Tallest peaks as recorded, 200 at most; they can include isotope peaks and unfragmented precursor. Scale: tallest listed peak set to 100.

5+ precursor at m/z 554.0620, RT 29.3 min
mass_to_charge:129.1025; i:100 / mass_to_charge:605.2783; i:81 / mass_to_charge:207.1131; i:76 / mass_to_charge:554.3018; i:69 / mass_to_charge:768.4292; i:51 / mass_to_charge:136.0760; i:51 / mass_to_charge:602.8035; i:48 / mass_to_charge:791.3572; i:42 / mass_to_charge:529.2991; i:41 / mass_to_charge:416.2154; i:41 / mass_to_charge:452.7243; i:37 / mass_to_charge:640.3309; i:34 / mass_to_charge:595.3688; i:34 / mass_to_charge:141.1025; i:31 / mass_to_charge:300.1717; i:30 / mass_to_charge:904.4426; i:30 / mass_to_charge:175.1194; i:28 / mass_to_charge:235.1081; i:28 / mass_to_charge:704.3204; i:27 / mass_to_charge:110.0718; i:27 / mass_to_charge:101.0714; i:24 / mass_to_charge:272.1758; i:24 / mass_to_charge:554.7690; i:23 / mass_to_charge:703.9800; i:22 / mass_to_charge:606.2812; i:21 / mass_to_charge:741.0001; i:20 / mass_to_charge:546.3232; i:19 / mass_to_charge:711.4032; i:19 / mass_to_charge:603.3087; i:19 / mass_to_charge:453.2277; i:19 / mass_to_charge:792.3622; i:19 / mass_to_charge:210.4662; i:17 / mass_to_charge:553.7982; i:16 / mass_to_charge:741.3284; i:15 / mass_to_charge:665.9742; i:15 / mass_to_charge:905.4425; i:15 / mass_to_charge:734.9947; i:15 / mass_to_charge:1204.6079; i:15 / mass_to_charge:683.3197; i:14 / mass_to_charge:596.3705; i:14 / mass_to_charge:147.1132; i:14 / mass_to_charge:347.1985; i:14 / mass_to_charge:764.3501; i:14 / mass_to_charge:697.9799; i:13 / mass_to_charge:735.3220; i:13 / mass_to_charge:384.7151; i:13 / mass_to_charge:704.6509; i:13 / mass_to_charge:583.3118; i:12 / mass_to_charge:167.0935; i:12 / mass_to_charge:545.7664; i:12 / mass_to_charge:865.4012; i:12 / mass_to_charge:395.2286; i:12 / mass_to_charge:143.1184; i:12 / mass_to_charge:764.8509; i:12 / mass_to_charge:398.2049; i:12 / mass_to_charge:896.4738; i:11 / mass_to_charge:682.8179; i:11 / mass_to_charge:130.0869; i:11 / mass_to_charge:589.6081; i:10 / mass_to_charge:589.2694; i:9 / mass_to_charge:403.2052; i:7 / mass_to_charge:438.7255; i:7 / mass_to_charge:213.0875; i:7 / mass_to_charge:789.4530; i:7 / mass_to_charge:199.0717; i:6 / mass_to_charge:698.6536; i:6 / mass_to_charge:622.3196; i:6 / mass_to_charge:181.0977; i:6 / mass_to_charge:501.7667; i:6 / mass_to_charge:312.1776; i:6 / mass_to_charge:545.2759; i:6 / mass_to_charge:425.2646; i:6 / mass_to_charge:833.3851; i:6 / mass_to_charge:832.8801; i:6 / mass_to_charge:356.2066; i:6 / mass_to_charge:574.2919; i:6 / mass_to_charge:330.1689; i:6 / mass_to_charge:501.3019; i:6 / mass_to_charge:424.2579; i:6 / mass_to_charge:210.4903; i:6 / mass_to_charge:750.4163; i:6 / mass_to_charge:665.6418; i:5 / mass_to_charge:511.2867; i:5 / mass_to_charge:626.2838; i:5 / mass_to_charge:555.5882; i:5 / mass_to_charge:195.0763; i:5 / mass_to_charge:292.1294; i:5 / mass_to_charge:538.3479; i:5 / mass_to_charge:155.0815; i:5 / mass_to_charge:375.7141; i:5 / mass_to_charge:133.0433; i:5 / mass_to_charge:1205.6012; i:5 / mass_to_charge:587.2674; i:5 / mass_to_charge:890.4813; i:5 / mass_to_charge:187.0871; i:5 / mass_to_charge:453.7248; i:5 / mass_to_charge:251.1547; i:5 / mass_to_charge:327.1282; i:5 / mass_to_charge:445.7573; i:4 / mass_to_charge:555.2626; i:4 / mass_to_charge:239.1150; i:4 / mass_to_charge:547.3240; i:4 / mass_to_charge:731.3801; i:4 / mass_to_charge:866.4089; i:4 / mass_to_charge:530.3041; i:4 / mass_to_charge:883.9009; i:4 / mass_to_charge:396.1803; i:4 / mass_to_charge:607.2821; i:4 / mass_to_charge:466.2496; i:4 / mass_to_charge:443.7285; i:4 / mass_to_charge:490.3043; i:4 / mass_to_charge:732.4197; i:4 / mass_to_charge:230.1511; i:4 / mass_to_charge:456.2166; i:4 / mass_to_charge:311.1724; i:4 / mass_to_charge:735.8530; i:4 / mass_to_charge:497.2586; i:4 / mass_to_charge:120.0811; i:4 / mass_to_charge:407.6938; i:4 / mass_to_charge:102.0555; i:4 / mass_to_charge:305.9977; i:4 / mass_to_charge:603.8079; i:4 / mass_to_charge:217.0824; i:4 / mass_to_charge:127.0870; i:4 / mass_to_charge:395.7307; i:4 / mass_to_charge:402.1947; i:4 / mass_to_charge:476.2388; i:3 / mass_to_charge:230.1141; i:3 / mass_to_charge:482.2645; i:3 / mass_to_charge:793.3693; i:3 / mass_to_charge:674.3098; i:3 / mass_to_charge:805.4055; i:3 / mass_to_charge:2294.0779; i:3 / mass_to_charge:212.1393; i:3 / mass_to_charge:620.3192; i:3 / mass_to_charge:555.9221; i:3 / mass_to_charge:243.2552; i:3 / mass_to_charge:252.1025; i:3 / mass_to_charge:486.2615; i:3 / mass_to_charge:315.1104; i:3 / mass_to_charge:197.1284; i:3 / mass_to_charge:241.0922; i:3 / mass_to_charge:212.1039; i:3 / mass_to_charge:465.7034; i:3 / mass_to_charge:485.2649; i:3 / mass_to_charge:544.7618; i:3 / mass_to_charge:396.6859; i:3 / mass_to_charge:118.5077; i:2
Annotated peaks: 175.1194: y1 +R, 312.1776: y2 +H, 425.2646: y3 +I, 538.3479: y4 +I, 595.3688: y5 +G, 789.4530: y6 +H(cam), 395.2286: y6^2+, 890.4813: y7 +T, 445.7573: y7^2+, 1204.6079: y10 +PGC(cam), 602.8035: y10^2+, 682.8179: y11^2+ +C(cam), 764.3501: y12^2+ +Y, 832.8801: y13^2+ +H, 589.2694: y14^3+ +T, 665.6418: y16^3+ +TQ, 703.9800: y17^3+ +D, 230.1511: b2 +KT, 416.2154: b4 +EG, 529.2991: b5 +L, 545.2759: y9-H2O^2+, 545.7664: y9-NH3^2+, 674.3098: y11-NH3^2+, 212.1393: b2-H2O, 398.2049: b4-H2O, 511.2867: b5-H2O, 640.3309: b6-NH3, 501.3019: a5, 315.1104: int(C(cam)PG), 101.0714: Imm-Q, 102.0555: Imm-E, 110.0718: Imm-H, 133.0433: Imm-C(cam), 136.0760: Imm-Y, 395.7307: y6^2+ isotope, 530.3041: b5 isotope, 589.6081: y14^3+ isotope, 596.3705: y5 isotope, 603.3087: y10^2+ isotope, 603.8079: y10^2+ 2nd isotope, 683.3197: y11^2+ isotope, 704.3204: y17^3+ isotope, 704.6509: y17^3+ 2nd isotope, 764.8509: y12^2+ isotope, 833.3851: y13^2+ isotope, 1205.6012: y10 isotope
Candidate: KTEGLQDTQTHYC(cam)PGC(cam)TH(cam)GIIHR
Probability: 90%
Runners-up: none close
Theoretical neutral mass: 2765.2762 Da | Matched intensity: 34% | Backbone bonds with an ion: 17 of 22 | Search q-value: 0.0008 | Protein match: Ferredoxin/flavodoxin oxidoreductase,beta subunit (CD630_01170, Q18CK7) | Residues: 7-29 | Taxon: Clostridioides difficile | Precursor neutral mass: 2765.274 Da

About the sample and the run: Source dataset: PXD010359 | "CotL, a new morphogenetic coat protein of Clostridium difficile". Sampled organism(s): Clostridioides difficile 630. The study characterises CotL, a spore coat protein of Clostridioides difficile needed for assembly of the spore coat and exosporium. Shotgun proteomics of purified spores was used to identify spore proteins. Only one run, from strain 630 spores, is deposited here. Experimental condition: strain: 630; material: spores; extract: total spore proteins, urea 8 M. The peptides come from proteins digested with trypsin. Setup: Q Exactive HF, HCD.